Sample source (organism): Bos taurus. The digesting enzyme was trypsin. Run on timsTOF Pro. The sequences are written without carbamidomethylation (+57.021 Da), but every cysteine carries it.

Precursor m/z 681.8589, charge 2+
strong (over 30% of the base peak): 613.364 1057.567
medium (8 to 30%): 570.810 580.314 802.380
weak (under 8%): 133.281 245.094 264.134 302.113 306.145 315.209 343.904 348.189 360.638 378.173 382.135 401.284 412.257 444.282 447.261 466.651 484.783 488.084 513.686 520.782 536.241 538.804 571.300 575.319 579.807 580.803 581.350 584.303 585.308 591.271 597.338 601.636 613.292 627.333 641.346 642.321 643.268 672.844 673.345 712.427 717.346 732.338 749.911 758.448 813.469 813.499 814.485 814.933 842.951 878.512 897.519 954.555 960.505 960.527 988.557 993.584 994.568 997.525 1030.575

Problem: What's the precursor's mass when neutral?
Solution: In daltons, 1361.703, from (m/z − 1.00728) × 2.

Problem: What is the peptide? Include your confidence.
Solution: GFTPM[Oxidation]TVPDLLR
Probability correct: 0.99
Other possibilities: none found

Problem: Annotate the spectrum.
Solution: 245.094 is PM[Oxidation] internal; 306.145 is b3; 401.284 is y3; 520.782 is y9-NH3++; 570.810 is y10-H2O++; 571.300 is y10-NH3++; 579.807 is y10++; 613.364 is y5; 672.844 is precursor-H2O++; 673.345 is precursor-NH3++; 712.427 is y6; 732.338 is b7-H2O; 813.469 is y7; 960.527 is y8; 1057.567 is y9

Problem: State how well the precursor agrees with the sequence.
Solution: By calculation the m/z is 681.8579, which means an error of +1.4 ppm.